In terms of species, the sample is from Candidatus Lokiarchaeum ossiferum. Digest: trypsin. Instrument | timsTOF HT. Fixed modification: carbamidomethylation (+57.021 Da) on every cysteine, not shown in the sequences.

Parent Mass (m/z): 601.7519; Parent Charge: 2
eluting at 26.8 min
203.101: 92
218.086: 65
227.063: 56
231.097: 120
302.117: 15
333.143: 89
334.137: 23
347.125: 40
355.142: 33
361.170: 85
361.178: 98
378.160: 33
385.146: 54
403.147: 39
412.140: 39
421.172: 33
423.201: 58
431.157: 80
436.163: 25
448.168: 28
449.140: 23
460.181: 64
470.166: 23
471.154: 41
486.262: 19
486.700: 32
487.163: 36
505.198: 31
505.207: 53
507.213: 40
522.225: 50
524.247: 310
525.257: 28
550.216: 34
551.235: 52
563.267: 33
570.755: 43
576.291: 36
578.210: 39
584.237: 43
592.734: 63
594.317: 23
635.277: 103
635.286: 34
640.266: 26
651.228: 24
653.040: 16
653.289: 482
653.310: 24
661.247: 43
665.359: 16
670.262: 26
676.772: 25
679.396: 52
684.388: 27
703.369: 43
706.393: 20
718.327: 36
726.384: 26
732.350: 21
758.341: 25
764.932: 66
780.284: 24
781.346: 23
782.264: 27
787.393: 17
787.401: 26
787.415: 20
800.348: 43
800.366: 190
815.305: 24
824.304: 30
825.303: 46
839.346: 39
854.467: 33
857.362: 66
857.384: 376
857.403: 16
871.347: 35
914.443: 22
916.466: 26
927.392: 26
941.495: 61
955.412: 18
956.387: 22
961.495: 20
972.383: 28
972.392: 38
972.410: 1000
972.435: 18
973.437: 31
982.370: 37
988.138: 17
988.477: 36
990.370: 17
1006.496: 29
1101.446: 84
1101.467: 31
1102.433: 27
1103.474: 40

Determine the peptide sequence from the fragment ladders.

The precursor, m/z 601.7519 with charge state 2+, has neutral mass 1201.489 Da.

y ladder from the C-terminus, baseline water + proton = 19.018:
y? 361.178: +342.160 = a stretch of undetermined residues
y? 524.247: +163.069 = Y
y? 653.289: +129.042 = E
y? 800.366: +147.077 = F
y? 857.384: +57.018 = G
y? 972.410: +115.026 = D
y? 1101.446: +129.036 = E
MH+ - last y ion: 101.05 = T

The b series is read from the N-terminus and starts from a proton (1.007):
b2 231.097: +230.090 = a gap that fits E + T, or M + V (order open)
b4 403.147: +172.050 = a gap that fits D + G (order open)
b5 550.216: +147.069 = F

Partial sequence: TEDGFEY[342.160 Da].

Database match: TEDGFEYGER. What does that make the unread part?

The gap of 342.160 is GER, calculated 342.165.
Peptide mass: 1201.489 Da (calculated).

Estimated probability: 99%
Peak annotations: 203.101 -> a2 | 231.097 -> b2 | 361.178 -> y3 | 403.147 -> b4 | 486.700 -> y8²⁺ | 507.213 -> y4-NH3 | 522.225 -> a5 | 524.247 -> y4 | 550.216 -> b5 | 551.235 -> y9²⁺ | 635.277 -> y5-H2O | 653.289 -> y5 | 661.247 -> b6-H2O | 800.366 -> y6 | 824.304 -> b7-H2O | 857.384 -> y7 | 972.410 -> y8 | 1101.446 -> y9